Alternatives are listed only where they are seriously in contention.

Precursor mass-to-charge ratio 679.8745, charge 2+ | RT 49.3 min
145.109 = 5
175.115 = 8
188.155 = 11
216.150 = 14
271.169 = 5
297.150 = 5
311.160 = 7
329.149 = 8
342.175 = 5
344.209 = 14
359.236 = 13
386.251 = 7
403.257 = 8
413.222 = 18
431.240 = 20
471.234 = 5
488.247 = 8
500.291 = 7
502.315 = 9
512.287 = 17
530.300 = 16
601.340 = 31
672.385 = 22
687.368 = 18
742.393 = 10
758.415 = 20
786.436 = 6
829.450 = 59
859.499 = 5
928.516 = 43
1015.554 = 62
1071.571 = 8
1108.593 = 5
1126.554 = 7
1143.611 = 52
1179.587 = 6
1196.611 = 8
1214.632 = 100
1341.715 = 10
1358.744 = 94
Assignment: [+144.1021]-AQSVAAAQEAIR
P(correct): 0.99
Mods: an iTRAQ 4-plex tag on the N-terminus; Theoretical neutral mass: 1357.7436 Da; Explained intensity: 70%; Bond coverage: 8 of 11; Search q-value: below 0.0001; Protein: Lon protease (lon-2, B7J6T4); Position in protein: 44-55; Residues the ladder does not order: A7-E9, I11-R12
Labelled peaks:
145.109,cleaved tag
188.155,a1
216.150,b1
342.175,AAAQ internal
344.209,b2
359.236,y3
413.222,b3-H2O
431.240,b3
512.287,b4-H2O
530.300,b4
601.340,b5
672.385,b6
687.368,y6
758.415,y7
829.450,y8
928.516,y9
1015.554,y10
1071.571,b10
1143.611,y11
1358.744,prec

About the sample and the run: The sample was obtained from Acidithiobacillus ferrooxidans ATCC 53993. Sample details: strain: ATCC 53993; material: cells; itraq mix: control (114), adapted to 100 mM CdSO4 (115), 60 min shock in 75 mM CdSO4 (116). enzyme=trypsin. Instrument used: TripleTOF 5600.